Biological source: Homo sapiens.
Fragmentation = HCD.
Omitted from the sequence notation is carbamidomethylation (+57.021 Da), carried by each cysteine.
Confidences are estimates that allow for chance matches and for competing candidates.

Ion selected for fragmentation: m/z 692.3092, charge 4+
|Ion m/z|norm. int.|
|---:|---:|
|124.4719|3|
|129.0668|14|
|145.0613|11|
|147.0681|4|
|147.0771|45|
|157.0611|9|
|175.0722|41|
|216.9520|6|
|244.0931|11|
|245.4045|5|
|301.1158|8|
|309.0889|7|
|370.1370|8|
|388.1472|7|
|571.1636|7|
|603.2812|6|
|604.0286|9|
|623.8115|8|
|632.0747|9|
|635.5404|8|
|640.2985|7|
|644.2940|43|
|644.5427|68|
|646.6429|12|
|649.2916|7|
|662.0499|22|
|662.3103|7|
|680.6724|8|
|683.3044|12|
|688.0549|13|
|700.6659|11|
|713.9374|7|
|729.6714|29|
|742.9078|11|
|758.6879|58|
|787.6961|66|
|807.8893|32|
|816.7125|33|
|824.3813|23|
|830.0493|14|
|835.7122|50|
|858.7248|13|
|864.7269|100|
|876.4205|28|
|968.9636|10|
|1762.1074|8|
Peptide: SSSGSSSSYGQHGSGSRQSLGHGRQGSGS (very likely, 90%)
Modifications: none
Molecular formula: C106H168N42O46
Calculated mass: 2765.2098 Da
Share of listed intensity explained: 63%
Backbone bonds with an ion: 10 of 28
Source protein: Hornerin (HRNR, Q86YZ3)
Position in protein: 275-303
Labelled peaks:
ion	m/z
y17²⁺	807.89
y18²⁺	876.42
y20²⁺	968.96
y21³⁺	700.67
y22³⁺	729.67
y23³⁺	758.69
y24³⁺	787.70
y25³⁺	816.71
y26³⁺	835.71
y27³⁺	864.73
b2	175.07
y2-H2O	145.06
y9-H2O	824.38
b2-H2O	157.06
b3-H2O	244.09
b4-H2O	301.12
b5-H2O	388.15
a2	147.08
parent-NH3⁴⁺	688.05